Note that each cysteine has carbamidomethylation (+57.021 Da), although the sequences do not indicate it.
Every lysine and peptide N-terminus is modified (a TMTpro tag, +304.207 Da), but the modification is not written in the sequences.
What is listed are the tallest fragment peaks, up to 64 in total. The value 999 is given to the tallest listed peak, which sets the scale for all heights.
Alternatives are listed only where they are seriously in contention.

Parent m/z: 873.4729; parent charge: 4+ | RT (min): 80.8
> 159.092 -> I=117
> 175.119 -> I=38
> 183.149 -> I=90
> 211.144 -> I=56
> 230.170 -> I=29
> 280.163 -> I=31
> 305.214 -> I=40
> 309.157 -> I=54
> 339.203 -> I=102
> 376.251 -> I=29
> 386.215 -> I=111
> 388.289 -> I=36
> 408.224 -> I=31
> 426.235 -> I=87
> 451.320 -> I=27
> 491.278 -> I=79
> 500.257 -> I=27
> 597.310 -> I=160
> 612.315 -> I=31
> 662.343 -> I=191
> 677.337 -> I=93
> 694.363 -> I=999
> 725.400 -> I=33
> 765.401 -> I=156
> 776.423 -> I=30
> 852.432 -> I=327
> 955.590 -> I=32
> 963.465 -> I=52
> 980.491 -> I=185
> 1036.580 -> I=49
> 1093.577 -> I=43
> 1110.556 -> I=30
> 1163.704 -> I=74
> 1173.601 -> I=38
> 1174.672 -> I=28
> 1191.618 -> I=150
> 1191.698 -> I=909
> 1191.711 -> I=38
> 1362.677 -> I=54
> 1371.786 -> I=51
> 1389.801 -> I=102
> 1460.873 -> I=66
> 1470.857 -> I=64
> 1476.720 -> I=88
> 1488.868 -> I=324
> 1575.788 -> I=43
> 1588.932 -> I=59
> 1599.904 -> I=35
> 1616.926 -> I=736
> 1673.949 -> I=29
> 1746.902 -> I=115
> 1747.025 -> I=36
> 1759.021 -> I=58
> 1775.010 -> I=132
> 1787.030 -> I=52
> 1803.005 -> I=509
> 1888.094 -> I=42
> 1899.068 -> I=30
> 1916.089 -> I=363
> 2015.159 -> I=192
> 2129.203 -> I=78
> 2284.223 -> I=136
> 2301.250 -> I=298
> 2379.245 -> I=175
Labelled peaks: 175.119 y1 +R, 386.215 y3 +PN, 500.257 y4 +N, 597.310 y5 +P, 694.363 y6 +P, 765.401 y7 +A, 852.432 y8 +S, 980.491 y9 +Q, 1093.577 y10 +L, 1362.677 y13 +GDP, 1476.720 y14 +N, 1575.788 y15 +V, 376.251 b1 +A, 491.278 b2 +N[Deamidated], 662.343 b4 +GN, 1191.698 b6 +PK, 1389.801 b8 +PT, 1488.868 b9 +V, 1616.926 b10 +Q, 1803.005 b11 +W, 1916.089 b12 +L, 2015.159 b13 +V, 2129.203 b14 +N, 2301.250 b16 +GD, 677.337 y6-NH3, 963.465 y9-NH3, 1173.601 y11-NH3, 1174.672 b6-NH3, 1371.786 b8-H2O, 1470.857 b9-H2O, 1599.904 b10-NH3, 1899.068 b12-NH3, 2284.223 b16-NH3, 1163.704 a6, 1460.873 a9, 1588.932 a10, 1775.010 a11, 1888.094 a12, 183.149 int. PL-CO, 211.144 int. PL, 309.157 int. PPN, 339.203 int. PLQ, 426.235 int. PTVQ, 612.315 int. PTVQW, 725.400 int. PTVQWL, 955.590 int. PKPTVQ, 159.092 Imm-W, 305.214 whole tag
Proposed peptide: AN[Deamidated]GNPKPTVQWLVNGDPLQSAPPNPNR
Estimated confidence: high
Modified residues: deamidation on N2
Elemental formula: C142[13C]14H246N40[15N]4O46
Calculated mass: 3489.8614 Da
Precursor mass error: +0.3 ppm
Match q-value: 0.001
From protein: Neurofascin (Nfasc, P97685)
Location: 360-386
Taxon: Rattus norvegicus
Measured neutral mass: 3489.862 Da

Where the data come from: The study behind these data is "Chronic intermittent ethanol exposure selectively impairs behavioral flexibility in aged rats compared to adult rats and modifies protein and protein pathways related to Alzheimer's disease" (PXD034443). Sample from Rattus norvegicus. Sample details: material: hippocampus; time: young adult (8 weeks old at start); tmt mix: ethanol gavage and water gavage rats; fraction: 10. Protein digestion was performed with trypsin. Measured on Q Exactive HF.